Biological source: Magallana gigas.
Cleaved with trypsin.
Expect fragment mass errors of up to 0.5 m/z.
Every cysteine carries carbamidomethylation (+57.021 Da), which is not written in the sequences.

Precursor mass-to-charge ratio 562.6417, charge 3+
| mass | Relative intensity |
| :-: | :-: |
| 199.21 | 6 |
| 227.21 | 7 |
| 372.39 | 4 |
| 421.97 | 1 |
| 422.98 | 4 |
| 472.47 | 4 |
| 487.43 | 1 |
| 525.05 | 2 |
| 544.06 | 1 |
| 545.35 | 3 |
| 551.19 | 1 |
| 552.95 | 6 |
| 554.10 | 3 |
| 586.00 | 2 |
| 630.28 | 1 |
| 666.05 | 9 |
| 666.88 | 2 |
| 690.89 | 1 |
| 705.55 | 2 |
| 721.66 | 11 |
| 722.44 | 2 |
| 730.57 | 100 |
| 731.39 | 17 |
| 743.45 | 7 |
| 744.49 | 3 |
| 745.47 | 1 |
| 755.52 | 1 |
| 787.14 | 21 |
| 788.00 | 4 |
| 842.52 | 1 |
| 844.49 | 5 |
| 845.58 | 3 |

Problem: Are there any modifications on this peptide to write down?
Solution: No, nothing to report.

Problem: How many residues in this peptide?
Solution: Length: 14 residues.

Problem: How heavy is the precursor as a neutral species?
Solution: The neutral mass is 1684.903 Da, from (m/z − 1.00728) × 3.

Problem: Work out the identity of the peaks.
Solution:
844.49  y7
422.98  y7++
666.05  y11++
730.57  y12++ +E
787.14  y13++ +L
525.05  y13+++
227.21  b2 +IL
842.52  b7
721.66  y12-H2O++
199.21  a2
845.58  y7 isotope

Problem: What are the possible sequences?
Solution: ILECNLVTPEELKK - 0.99

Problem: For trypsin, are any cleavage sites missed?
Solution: No cut occurred after K13, so the count is 1.

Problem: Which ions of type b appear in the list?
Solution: b2 and b7.